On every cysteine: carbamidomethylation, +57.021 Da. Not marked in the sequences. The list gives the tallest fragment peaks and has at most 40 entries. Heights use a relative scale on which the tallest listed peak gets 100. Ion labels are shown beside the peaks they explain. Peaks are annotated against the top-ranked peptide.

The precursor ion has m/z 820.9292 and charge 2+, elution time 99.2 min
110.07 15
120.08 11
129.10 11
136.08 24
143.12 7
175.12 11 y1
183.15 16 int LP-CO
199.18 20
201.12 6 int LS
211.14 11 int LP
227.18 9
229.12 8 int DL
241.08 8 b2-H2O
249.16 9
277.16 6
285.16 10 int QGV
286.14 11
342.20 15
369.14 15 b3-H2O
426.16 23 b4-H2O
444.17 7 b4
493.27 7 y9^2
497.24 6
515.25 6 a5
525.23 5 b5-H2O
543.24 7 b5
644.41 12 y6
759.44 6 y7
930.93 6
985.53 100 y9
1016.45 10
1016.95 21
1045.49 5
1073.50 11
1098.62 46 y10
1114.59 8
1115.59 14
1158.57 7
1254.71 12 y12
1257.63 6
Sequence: EEQGVLPEDLSGVIR (near certain, 99%)
Modified residues: none
Precursor error: +1.3 ppm
Backbone bonds with an ion: 7 of 14
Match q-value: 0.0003
Protein match: Guanine nucleotide-binding protein G(i) subunit alpha-2 (GNAI2, F6RQC9)
Taxon: Bos taurus
Precursor neutral mass: 1639.844 Da
Cleavage: one end was not made by the enzyme

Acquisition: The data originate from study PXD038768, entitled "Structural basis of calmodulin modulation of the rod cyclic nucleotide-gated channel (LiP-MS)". Source organism: Bos taurus. Experimental condition: material: rod outer segment membranes. Peptides were generated by digestion with trypsin. The mass spectrometer used was Orbitrap Exploris 480, with HCD as the fragmentation method.